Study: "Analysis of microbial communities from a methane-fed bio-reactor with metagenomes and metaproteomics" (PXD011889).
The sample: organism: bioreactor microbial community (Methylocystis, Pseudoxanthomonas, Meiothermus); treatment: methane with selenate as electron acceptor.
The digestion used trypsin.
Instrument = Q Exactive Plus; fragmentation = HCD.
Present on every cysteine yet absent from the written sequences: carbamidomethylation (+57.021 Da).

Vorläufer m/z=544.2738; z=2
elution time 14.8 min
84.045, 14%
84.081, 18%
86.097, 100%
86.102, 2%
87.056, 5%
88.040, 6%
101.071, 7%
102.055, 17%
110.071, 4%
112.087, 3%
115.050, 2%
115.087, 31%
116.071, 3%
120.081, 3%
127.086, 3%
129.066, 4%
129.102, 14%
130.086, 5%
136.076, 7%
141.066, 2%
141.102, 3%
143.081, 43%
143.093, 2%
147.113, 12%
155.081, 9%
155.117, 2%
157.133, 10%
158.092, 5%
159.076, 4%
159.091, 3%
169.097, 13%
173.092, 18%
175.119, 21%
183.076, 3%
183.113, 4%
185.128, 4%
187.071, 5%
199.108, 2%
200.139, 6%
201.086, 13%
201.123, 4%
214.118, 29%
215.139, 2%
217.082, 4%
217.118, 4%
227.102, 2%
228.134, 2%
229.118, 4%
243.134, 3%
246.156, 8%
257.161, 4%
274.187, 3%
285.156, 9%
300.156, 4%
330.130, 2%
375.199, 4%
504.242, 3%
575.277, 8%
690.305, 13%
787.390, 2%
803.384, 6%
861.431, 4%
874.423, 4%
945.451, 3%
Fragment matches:
175.119,y1 +R
246.156,y2 +A
375.199,y3 +E
504.242,y4 +E
575.277,y5 +A
690.305,y6 +D
803.384,y7 +I
874.423,y8 +A
143.081,b2 +AA
214.118,b3 +A
285.156,b4 +A
158.092,y1-NH3
115.087,a2
257.161,a4
157.133,internal AI-CO
159.076,internal DA-CO
173.092,internal AE-CO
183.076,internal AE-H2O
185.128,internal AI
187.071,internal DA
201.086,internal AE
201.123,internal ID-CO
229.118,internal ID
300.156,internal AID
330.130,internal AEE
84.045,immonium E-H2O
86.097,immonium L/I
88.040,immonium D
102.055,immonium E
112.087,immonium R-NH3
Peptide candidates:
#1 AAAAIDAEEAR (99%)
Mods: none
Backbone bonds with an ion: 9 of 10
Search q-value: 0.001
Source protein: Signal recognition particle protein (ffh, A0A9W6GR28)
Location: 307-317
Neutral mass: 1086.533 Da
Residues the ladder does not order: none